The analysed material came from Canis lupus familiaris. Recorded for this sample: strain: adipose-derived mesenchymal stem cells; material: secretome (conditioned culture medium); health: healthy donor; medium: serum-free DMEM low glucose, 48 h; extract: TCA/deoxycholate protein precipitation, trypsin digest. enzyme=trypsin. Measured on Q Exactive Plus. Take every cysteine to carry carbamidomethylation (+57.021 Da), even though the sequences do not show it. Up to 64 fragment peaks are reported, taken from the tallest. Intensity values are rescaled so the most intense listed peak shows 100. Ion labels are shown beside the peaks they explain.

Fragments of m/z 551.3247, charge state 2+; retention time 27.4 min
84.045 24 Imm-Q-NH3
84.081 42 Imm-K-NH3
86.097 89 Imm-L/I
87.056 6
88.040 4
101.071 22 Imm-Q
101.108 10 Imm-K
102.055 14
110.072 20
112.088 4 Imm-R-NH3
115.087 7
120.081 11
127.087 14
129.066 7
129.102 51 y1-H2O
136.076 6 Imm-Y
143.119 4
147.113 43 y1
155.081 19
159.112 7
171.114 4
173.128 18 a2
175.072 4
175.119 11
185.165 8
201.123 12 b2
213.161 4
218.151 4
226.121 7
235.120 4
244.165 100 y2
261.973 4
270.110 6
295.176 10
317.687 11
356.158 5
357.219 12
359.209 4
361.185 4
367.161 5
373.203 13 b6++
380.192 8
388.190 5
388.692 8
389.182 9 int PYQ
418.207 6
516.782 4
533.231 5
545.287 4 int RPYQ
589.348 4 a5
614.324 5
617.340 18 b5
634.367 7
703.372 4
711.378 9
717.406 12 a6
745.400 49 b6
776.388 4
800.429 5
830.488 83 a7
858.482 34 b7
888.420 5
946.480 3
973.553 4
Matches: {"SLRPYQLPK": 0.99}
Modifications: none | Calculated monoisotopic mass: 1100.6342 Da | Matched intensity: 68% | Organism: Canis lupus | Order taken from the database: S1-L2, R3-Y5